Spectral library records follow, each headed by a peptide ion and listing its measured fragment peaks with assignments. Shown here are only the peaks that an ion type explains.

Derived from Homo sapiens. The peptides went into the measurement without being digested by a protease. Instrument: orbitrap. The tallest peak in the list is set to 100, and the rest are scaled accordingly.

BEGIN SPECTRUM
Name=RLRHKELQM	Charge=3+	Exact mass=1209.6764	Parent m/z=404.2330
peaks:
1. (110.071,12) Imm-H
2. (150.058,27) y1
3. (260.107,6) y2-18
4. (261.091,7) y2-17
5. (273.667,4) b4-17^2
6. (282.180,20) b4^2
7. (401.743,24) b6-18^2
8. (402.233,15) b6-17^2
9. (409.267,3) b3-17
10. (426.293,8) b3
11. (546.327,9) b4-17
12. (563.353,5) b4
13. (674.420,18) b5-17
14. (691.446,25) b5
15. (792.494,37) a6
16. (802.480,9) b6-18
17. (820.489,72) b6
18. (905.579,100) a7
19. (916.547,10) b7-17
20. (933.572,23) b7
21. (1033.637,12) a8
22. (1044.606,10) b8-17
23. (1061.631,21) b8
END SPECTRUM
Chance of being right: 99%

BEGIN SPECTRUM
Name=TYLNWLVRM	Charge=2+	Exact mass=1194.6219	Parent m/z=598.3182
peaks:
1. (112.087,2) Imm-R-17
2. (136.076,36) Imm-Y
3. (159.092,8) Imm-W
4. (228.134,6) int(LN)
5. (237.123,100) a2
6. (265.119,20) b2
7. (272.176,3) int(WL-28)
8. (273.135,4) int(NW-28)
9. (289.133,5) y2-17
10. (300.170,3) int(WL)
11. (301.130,7) int(NW)
12. (306.159,9) y2
13. (388.201,2) y3-17
14. (405.228,9) y3
15. (414.213,12) int(LNW)
16. (518.312,16) y4
17. (704.391,26) y5
18. (801.408,7) y6-17
19. (818.434,50) y6
20. (914.490,4) y7-17
21. (931.518,59) y7
22. (1094.582,4) y8
END SPECTRUM
Chance of being right: 99%